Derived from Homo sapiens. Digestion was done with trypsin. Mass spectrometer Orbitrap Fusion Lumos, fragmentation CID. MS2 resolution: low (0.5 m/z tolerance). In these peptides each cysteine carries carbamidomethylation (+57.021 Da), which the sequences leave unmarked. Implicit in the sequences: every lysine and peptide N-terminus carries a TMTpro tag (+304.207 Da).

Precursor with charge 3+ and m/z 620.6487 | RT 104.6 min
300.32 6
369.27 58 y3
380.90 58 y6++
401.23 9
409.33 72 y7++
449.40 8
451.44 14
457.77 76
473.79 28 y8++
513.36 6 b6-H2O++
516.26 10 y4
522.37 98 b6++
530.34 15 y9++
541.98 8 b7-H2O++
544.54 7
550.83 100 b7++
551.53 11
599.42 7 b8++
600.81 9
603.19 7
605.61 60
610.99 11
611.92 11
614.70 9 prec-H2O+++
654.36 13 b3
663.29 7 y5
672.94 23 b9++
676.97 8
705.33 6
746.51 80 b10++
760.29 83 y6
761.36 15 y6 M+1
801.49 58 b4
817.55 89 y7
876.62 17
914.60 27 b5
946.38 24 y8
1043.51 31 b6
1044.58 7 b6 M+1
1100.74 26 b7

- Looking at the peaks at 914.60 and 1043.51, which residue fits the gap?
  That is a gap of 128.91, so it matches glutamate (E) (residue mass 129.04).

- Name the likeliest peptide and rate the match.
    SDFFLEGPFM[Oxidation]PPR (prob. 99%)

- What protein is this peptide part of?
  Eukaryotic translation initiation factor 4 gamma 2 (EIF4G2, P78344), residues 348 to 360.

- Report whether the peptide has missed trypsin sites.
  The peptide contains none.